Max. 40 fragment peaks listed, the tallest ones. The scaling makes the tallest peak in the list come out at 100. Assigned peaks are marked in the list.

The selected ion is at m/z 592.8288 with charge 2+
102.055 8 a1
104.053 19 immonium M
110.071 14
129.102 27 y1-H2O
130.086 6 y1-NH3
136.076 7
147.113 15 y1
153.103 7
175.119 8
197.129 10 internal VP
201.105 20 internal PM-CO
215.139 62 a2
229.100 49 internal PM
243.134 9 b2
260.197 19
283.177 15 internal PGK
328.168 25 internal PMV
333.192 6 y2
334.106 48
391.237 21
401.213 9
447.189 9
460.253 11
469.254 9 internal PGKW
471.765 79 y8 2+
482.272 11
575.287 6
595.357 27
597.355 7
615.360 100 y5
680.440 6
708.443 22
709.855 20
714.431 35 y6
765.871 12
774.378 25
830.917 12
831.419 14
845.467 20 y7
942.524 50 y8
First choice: EIPMVPGKWK (0.99)
Monoisotopic mass: 1183.6424 Da | Explained intensity: 64% | Bond coverage: 6 of 9 | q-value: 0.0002 | Protein's organism: Akkermansia muciniphila | Observed mass: 1183.643 Da | Residues whose order the peaks leave open: E1-I2, P6-K8

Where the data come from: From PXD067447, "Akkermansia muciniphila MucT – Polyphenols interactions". Taxonomy: Akkermansia muciniphila ATCC BAA-835. Experimental condition: strain: MucT (ATCC BAA-835); material: cells; medium: basal medium; treatment: vehicle control; time: 12 h. The peptides come from proteins digested with trypsin. The instrument in this experiment was Orbitrap Exploris 480; ions were fragmented by HCD.